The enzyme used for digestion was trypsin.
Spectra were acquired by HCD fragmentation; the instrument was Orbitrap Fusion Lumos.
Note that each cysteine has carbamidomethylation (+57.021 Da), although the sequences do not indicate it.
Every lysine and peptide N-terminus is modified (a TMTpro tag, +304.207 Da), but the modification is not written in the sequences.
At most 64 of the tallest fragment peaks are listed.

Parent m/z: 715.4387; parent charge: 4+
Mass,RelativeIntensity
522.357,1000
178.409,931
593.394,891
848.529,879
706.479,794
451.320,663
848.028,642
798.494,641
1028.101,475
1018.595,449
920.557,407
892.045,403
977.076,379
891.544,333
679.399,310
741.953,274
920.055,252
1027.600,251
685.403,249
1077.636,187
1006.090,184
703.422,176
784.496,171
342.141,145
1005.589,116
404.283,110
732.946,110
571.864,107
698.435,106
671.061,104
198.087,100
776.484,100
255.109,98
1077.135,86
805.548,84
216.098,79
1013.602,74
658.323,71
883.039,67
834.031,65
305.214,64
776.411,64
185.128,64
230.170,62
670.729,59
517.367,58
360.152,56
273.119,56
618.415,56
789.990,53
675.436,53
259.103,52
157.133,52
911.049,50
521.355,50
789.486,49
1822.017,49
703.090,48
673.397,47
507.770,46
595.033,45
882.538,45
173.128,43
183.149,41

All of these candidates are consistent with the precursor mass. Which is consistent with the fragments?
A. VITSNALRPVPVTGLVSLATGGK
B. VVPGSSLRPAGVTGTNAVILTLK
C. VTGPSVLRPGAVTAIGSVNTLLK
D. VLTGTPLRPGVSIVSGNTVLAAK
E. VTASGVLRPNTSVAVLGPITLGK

VLTGTPLRPGVSIVSGNTVLAAK, option D.

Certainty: almost certain, 99%
Marked peaks: LA-CO internal = 157.13, LA internal = 185.13, NT-H2O internal = 198.09, NT internal = 216.10, GNT-H2O internal = 255.11, SGN internal = 259.10, GNT internal = 273.12, whole tag = 305.21, SGNT internal = 360.15, b1 = 404.28, y1 = 451.32, b2 = 517.37, y2 = 522.36, b8^2 = 571.86, y3 = 593.39, b3 = 618.42, b4 = 675.44, b11^2 = 698.44, y4 = 706.48, b12-H2O^2 = 732.95, b12^2 = 741.95, b5 = 776.48, b13-H2O^2 = 789.49, b13-H2O^2 isotope = 789.99, b13^2 = 798.49, y5 = 805.55, b14^2 = 848.03, b14^2 isotope = 848.53, b15-H2O^2 = 882.54, b15-NH3^2 = 883.04, b15^2 = 891.54, b15^2 isotope = 892.05, b16-H2O^2 = 911.05, b16^2 = 920.06, b16^2 isotope = 920.56, b17^2 = 977.08, b18-H2O^2 = 1018.60, b18^2 = 1027.60, b18^2 isotope = 1028.10, b19^2 = 1077.14, b19^2 isotope = 1077.64